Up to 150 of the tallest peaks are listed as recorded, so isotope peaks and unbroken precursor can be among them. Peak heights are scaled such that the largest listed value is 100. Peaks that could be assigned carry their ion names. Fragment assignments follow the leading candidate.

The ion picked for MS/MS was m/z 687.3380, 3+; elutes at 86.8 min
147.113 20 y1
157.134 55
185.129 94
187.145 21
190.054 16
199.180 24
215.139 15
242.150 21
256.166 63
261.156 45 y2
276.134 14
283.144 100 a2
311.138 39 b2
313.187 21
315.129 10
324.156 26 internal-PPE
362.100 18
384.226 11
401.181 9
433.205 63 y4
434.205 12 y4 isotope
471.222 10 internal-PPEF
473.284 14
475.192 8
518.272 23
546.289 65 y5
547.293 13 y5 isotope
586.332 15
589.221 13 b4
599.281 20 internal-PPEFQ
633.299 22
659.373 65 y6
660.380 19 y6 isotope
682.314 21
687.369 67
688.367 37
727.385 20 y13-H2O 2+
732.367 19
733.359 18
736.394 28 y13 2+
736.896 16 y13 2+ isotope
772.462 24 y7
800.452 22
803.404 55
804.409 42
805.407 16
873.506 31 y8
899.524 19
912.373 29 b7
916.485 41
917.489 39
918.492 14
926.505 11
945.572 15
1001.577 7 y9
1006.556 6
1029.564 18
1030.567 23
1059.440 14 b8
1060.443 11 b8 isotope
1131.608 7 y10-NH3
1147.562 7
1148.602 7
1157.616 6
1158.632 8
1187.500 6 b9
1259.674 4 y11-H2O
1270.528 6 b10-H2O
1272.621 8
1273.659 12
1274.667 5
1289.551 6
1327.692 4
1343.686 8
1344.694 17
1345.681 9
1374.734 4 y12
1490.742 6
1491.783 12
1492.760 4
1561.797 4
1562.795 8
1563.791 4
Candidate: FYYDPPEFQTIIIGDNK
How sure: confident, 99%
Modified residues: none
Elemental formula: C98H138N20O29
Calculated mass: 2058.9939 Da
Mass error: -0.8 ppm
Intensity explained: 40%
Bonds covered: 12 of 16
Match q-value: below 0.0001
From protein: Histone PARylation factor 1 (Hpf1, Q8CFE2)
Position in protein: 108-124
Observed mass: 2058.992 Da
Residues whose order the peaks leave open: F1-Y2, Y3-D4, P6-E7, G14-D15
Looks chimeric with: IAALQAFADQLIAVDHYAK, charge 3, m/z 686.71; its peaks: b2 185.13, b3 256.17, y4 518.27, y5 633.30, y6 732.37, y7 803.40, y8 916.49, y14 1561.80

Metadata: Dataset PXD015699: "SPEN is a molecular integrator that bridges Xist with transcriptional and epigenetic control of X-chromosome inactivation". Sample from Mus musculus. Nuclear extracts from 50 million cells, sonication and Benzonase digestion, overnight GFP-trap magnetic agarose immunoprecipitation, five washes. The protein sample was treated with trypsin for digestion. Spectra were recorded on Q Exactive HF-X using HCD fragmentation.